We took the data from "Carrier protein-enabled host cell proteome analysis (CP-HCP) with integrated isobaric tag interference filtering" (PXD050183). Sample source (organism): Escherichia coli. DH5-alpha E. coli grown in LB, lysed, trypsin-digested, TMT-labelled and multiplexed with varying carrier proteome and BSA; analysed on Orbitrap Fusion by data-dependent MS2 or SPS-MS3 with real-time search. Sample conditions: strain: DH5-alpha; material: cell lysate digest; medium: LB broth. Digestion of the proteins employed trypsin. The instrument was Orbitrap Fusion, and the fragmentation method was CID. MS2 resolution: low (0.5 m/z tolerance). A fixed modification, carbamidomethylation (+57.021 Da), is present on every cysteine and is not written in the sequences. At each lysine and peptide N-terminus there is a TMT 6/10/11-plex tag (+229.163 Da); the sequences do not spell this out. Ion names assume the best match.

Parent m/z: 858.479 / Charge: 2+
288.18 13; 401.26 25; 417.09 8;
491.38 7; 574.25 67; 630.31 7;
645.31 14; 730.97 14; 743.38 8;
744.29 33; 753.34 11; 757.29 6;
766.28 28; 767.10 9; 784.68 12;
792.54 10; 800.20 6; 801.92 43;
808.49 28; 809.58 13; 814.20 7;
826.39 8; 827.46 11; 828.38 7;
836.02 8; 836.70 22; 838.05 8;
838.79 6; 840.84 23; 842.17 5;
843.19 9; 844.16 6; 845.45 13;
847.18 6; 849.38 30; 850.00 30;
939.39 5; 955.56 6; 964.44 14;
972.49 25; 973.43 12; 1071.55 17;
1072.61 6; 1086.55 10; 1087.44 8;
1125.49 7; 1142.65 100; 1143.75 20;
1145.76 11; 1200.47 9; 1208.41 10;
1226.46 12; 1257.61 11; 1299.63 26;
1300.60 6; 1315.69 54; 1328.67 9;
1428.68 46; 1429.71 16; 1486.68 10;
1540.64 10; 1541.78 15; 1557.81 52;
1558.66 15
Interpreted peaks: 288.18 = y2 +IR, 401.26 = y3 +I, 743.38 = y6 +NLD, 972.49 = y8 +TQ, 1071.55 = y9 +V, 1142.65 = y10 +A, 1257.61 = y11 +D, 1328.67 = y12 +A, 1429.71 = y13 +T, 574.25 = b4, 645.31 = b5 +A, 744.29 = b6 +V, 845.45 = b7 +T, 1200.47 = b10 +QNL, 1315.69 = b11 +D, 1428.68 = b12 +I, 1541.78 = b13 +I, 1125.49 = y10-NH3, 827.46 = b7-H2O, 849.38 = p-H2O(2+), 1072.61 = y9 M+1, 1143.75 = y10 M+1
What it could be:
1) GTADAVTQNLDIIR | high
Modifications: only the fixed ones
Share of listed intensity explained: 50%
Cleavages seen: 12 of 13
Source protein: Glucose-1-phosphate adenylyltransferase (glgC, P0A6V3)
Location: 116-129
Neutral mass: 1714.943 Da